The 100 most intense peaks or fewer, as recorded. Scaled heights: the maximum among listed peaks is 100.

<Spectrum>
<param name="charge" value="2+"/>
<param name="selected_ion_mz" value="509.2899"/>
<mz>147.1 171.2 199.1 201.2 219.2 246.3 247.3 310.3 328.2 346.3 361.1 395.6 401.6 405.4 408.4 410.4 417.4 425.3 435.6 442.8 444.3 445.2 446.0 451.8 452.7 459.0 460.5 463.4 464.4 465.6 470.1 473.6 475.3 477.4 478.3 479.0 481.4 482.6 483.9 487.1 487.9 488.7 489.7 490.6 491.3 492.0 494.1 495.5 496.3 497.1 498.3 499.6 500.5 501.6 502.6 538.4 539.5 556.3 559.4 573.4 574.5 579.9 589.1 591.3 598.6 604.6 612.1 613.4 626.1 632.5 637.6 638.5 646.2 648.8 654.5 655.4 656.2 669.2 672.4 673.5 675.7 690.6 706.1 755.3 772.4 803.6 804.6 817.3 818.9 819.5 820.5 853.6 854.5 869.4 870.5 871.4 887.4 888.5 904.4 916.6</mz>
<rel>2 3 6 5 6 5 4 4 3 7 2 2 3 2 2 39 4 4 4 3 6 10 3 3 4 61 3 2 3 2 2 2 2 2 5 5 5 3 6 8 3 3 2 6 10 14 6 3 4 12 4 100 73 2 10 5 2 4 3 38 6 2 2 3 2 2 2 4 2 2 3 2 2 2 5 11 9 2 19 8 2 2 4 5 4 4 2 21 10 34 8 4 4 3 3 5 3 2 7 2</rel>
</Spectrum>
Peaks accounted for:
  147.1 y1 +K
  246.3 y2 +V
  573.4 y5 +NNV
  672.4 y6 +V
  819.5 y7 +F
  410.4 y7++
  916.6 y8 +P
  459.0 y8++
  199.1 b2 +TP
  346.3 b3 +F
  445.2 b4 +V
  559.4 b5 +N
  772.4 b7 +NV
  871.4 b8 +V
  854.5 b8-NH3
  171.2 a2
  655.4 b6-H2O or y6-NH3
  446.0 b4 isotope
  574.5 y5 isotope
  820.5 y7 isotope
What it could be:
1. TPFVNNVVK (near certain)
Modifications: none; Molecular formula: C47H76N12O13; Error: -0.2 ppm; Explained intensity: 35%; Order not shown by the fragments: N6-V7

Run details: Species in the dataset: Bathymodiolus thermophilus and Bathymodiolus azoricus. Recorded for this sample: material: gill tissue. Protease: trypsin. Fragment m/z values are accurate only to about 0.5.